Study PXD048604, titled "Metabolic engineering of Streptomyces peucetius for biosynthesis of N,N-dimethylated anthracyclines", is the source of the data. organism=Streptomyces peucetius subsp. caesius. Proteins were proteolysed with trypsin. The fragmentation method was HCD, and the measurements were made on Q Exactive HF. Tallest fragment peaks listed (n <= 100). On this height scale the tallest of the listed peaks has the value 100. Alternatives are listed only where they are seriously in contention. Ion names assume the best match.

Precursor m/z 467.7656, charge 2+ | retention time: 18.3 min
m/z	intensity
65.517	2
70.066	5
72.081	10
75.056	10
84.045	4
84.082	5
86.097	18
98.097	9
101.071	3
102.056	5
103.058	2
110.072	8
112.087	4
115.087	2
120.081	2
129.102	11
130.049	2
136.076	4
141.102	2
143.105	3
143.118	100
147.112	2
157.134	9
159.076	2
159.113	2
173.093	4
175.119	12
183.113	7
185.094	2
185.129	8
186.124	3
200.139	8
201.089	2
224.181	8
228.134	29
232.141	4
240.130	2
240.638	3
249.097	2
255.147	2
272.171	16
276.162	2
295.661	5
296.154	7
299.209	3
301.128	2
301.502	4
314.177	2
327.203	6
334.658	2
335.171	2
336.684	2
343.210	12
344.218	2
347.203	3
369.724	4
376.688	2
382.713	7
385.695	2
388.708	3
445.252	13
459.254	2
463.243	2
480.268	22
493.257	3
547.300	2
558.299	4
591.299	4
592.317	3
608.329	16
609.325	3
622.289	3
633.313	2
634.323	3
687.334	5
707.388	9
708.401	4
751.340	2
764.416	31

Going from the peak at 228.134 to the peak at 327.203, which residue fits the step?
For a gap of 99.069, the match is valine (V), with residue mass 99.068.

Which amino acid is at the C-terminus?
Arginine, symbol R.

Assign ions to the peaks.
143.118 = a1 | 764.416 = y7 | 228.134 = b2 | 480.268 = y4 | 86.097 = immonium L/I | 608.329 = y5 | 272.171 = y2 | 175.119 = y1 | 343.210 = y3 | 72.081 = immonium V | 110.072 = immonium H | 200.139 = a2 | 382.713 = y7++ | 296.154 = y5-NH3++ | 327.203 = b3 | 70.066 = immonium P | 112.087 = immonium R-NH3 | 84.045 = immonium Q-NH3 | 591.299 = y5-NH3 | 240.638 = y4++ | 299.209 = a3 | 101.071 = immonium Q | 592.317 = b5 | 255.147 = y2-NH3 | 463.243 = y4-NH3 | 459.254 = parent-NH3++

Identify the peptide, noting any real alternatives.
[+57.0215]-IGVQHAPR
Confidence in the match: high
Alternative assignments: none

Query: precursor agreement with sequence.
The computed m/z is 467.7645; the error is therefore +2.4 ppm.

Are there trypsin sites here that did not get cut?
None were missed.